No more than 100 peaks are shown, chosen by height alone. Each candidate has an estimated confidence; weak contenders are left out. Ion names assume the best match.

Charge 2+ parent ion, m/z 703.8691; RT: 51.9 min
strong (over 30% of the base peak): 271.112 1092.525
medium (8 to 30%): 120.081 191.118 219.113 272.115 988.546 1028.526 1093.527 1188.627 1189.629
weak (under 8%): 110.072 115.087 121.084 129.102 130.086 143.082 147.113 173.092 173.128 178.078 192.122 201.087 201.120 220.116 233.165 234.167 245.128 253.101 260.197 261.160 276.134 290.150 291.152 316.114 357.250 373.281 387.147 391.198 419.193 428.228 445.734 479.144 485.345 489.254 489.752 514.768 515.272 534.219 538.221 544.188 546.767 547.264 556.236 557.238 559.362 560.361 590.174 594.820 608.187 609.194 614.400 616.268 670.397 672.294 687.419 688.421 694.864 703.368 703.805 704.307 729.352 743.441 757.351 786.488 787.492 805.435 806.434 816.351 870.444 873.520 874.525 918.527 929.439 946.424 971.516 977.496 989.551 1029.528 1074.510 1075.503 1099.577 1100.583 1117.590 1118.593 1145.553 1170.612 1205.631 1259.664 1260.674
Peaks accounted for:
115.087: int(AA-CO)
120.081: imm. F
121.084: imm. F M+1
129.102: y1-H2O
130.086: y1-NH3
143.082: int(AA)
147.113: y1
173.092: int(AE-CO)
191.118: a2
192.122: a2 M+1
201.087: int(AE)
219.113: b2
220.116: b2 M+1
260.197: y2
290.150: b3
291.152: b3 M+1
316.114: int(AED)
373.281: y3
391.198: a4
419.193: b4
428.228: int(QWL)
534.219: b5
559.362: y4
560.361: y4 M+1
594.820: y10²⁺
670.397: y5-NH3
687.419: y5
688.421: y5 M+1
694.864: precursor-H2O²⁺
786.488: y6
787.492: y6 M+1
873.520: y7
874.525: y7 M+1
971.516: y8-NH3
988.546: y8
989.551: y8 M+1
1099.577: y9-H2O
1100.583: y9-H2O M+1
1117.590: y9
1118.593: y9 M+1
1170.612: y10-H2O
1188.627: y10
1189.629: y10 M+1
1259.664: y11
1260.674: y11 M+1
Sequence: FAAEDSVQWLLK - 0.99
Elemental formula: C66H99N15O19 | Precursor error: -0.4 ppm | Share of listed intensity explained: 43% | Cleavages seen: 11 of 11

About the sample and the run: The sample: run type: standard. Fragmentation mode: HCD. No biological sample was used; the peptides were synthesised.